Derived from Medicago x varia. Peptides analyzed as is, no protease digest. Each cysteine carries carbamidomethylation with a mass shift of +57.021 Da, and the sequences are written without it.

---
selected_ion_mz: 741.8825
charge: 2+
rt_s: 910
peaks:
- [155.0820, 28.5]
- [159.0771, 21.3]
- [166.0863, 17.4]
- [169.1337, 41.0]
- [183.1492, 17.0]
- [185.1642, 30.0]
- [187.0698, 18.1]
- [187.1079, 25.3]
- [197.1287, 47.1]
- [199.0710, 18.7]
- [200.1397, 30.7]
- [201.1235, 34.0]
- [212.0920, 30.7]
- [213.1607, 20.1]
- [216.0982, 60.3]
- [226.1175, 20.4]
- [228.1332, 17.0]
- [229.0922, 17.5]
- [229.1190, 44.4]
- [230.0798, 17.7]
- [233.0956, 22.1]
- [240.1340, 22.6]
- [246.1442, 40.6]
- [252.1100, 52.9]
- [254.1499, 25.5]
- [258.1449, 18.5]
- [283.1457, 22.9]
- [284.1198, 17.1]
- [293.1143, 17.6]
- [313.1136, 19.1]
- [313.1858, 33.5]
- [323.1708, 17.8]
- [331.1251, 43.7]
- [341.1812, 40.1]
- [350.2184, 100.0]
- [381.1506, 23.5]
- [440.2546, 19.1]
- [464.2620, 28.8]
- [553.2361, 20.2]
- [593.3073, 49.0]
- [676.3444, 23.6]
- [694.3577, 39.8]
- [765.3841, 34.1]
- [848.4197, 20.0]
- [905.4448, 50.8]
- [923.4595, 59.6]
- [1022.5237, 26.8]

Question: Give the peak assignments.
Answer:
350.2184 b3
923.4595 b9
905.4448 b9-H2O
593.3073 b5
229.1190 y2-NH3
246.1442 y2
694.3577 b6
765.3841 b7
185.1642 a2
464.2620 b4
1022.5237 b10
676.3444 b13++
381.1506 int. HNE
240.1340 int. TGV-H2O
213.1607 b2
848.4197 b8-H2O
258.1449 int. TGV
228.1332 y2-H2O

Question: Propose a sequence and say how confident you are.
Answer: IVHNETATGVTNNL
Match probability: 99%

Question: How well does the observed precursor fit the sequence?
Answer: m/z (calc) = 741.8810; error = +2.0 ppm.